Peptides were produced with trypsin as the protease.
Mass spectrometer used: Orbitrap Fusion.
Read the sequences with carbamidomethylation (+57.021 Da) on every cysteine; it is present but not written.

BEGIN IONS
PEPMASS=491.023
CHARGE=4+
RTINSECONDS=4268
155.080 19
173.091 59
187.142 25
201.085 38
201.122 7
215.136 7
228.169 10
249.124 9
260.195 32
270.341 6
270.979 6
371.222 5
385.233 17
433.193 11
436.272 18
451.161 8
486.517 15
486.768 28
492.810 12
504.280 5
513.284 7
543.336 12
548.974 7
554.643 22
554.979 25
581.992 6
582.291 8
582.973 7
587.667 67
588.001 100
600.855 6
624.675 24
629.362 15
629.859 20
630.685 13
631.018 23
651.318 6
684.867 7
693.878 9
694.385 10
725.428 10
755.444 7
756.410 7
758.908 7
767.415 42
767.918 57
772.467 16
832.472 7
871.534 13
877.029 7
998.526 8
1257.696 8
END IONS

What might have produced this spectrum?
AEVKFEGDTLVNRIELK
Conf.: firm, 99%

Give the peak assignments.
588.001 is y15+++ isotope, 587.667 is y15+++, 173.091 is a2, 767.918 is y13++ isotope, 767.415 is y13++, 201.085 is b2, 260.195 is y2, 486.768 is precursor-NH3++++, 187.142 is TL-CO internal, 554.979 is y14+++ isotope, 631.018 is y16+++ isotope, 554.643 is y14+++, 629.859 is y11++ isotope, 436.272 is y7++, 772.467 is y6, 486.517 is precursor-H2O++++, 629.362 is y11++, 630.685 is y16+++, 871.534 is y7, 543.336 is y9++, 492.810 is y8++, 694.385 is y12++ isotope, 228.169 is VK internal, 693.878 is y12++, 1257.696 is y11, 684.867 is y12-H2O++, 758.908 is y13-NH3++, 215.136 is TL internal, 755.444 is y6-NH3, 600.855 is y10++, 371.222 is y3-H2O, 504.280 is EVKF internal

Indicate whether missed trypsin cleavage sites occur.
2 missed, following K4 and R13.

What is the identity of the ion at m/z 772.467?
The signal at m/z 772.467 corresponds to y6, namely the last 6 residues (NRIELK), charge 1+.

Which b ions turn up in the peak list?
b2.

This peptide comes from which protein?
Green fluorescent protein (GFP, P42212, Aequorea victoria), residues 110 to 126.